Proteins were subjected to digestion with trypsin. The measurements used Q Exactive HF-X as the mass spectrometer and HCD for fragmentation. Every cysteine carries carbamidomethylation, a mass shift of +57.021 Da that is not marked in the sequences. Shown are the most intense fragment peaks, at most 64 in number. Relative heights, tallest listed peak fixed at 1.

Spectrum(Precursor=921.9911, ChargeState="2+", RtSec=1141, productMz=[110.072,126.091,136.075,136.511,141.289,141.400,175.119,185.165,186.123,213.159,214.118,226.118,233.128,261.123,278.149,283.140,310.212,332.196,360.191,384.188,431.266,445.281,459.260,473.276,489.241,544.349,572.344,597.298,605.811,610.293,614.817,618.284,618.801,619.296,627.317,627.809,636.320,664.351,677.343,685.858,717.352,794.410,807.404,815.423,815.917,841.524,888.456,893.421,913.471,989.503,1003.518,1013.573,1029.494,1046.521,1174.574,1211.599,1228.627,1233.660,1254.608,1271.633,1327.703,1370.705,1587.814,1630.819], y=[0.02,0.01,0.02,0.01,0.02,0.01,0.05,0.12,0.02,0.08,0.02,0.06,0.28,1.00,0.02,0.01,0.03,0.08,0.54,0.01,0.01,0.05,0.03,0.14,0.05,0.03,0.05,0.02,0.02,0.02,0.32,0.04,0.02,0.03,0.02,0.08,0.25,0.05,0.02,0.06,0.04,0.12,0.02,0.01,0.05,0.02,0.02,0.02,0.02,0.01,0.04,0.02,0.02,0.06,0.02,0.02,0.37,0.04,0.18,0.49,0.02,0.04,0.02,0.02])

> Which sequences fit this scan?
IVPYVPQGTK[+43.0058]VEQGER - 90%

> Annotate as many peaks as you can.
175.119: y1, 489.241: y4, 618.284: y5, 717.352: y6, 888.456: y7, 989.503: y8, 1046.521: y9, 1174.574: y10, 1271.633: y11, 636.320: y11++, 1370.705: y12, 685.858: y12++, 1630.819: y14, 815.917: y14++, 213.159: b2, 310.212: b3, 473.276: b4, 572.344: b5, 1029.494: y9-NH3, 1254.608: y11-NH3, 627.317: y11-H2O++, 627.809: y11-NH3++, 677.343: y12-NH3++, 807.404: y14-NH3++, 185.165: a2, 445.281: a4, 544.349: a5, 913.471: precursor-NH3++, 283.140: internal PQG, 360.191: internal VPY, 384.188: internal PQGT, 459.260: internal VPYV, 136.075: Imm-Y

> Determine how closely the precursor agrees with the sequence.
m/z calculated: 921.9891. Resulting error: +2.2 ppm.

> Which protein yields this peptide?
Phosphatidylserine decarboxylase proenzyme (psd, Q9ZBK6), residues 165 to 180.

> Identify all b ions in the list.
b2, b3, b4 and b5.

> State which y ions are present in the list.
y1, y4, y5, y6, y7, y8, y9, y10, y11, y12 and y14.